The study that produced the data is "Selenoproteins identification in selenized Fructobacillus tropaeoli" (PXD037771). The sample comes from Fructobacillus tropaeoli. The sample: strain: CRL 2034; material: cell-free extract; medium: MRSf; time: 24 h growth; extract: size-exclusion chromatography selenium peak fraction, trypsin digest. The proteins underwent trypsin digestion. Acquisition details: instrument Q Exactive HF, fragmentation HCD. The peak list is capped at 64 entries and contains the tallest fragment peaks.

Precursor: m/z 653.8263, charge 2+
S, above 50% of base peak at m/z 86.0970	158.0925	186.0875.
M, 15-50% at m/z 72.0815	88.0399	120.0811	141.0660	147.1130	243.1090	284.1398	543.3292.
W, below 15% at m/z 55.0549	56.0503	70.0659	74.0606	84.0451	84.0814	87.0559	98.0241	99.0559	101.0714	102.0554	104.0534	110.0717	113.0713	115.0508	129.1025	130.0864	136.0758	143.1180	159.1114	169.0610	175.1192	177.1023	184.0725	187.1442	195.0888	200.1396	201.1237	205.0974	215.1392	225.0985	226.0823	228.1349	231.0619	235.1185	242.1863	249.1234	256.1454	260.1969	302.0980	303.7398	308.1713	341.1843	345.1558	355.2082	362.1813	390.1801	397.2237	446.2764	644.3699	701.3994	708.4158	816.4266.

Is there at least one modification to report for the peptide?
Modifications to report: none.

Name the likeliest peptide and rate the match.
NAGFTDGTPWLK - almost certain

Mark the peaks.
| m/z | ion |
|---|---|
| 147.1130 | y1 |
| 260.1969 | y2 |
| 446.2764 | y3 |
| 543.3292 | y4 |
| 701.3994 | y6 |
| 816.4266 | y7 |
| 186.0875 | b2 |
| 243.1090 | b3 |
| 390.1801 | b4 |
| 129.1025 | y1-H2O |
| 130.0864 | y1-NH3 |
| 242.1863 | y2-H2O |
| 169.0610 | b2-NH3 |
| 225.0985 | b3-H2O |
| 226.0823 | b3-NH3 |
| 87.0559 | a1 |
| 158.0925 | a2 |
| 362.1813 | a4 |
| 177.1023 | internal-GF-CO |
| 205.0974 | internal-GF |
| 249.1234 | internal-FT |
| 256.1454 | internal-PW-CO |
| 284.1398 | internal-PW |
| 397.2237 | internal-PWL |
| 70.0659 | immonium P |
| 74.0606 | immonium T |
| 84.0814 | immonium K-NH3 |
| 86.0970 | immonium L/I |
| 88.0399 | immonium D |
| 120.0811 | immonium F |

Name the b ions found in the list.
b2, b3 and b4.

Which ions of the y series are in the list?
y1, y2, y3, y4, y6 and y7.

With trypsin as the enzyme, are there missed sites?
None present.

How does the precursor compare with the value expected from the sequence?
The calculated m/z equals 653.8250; accordingly, the error equals +2.1 ppm.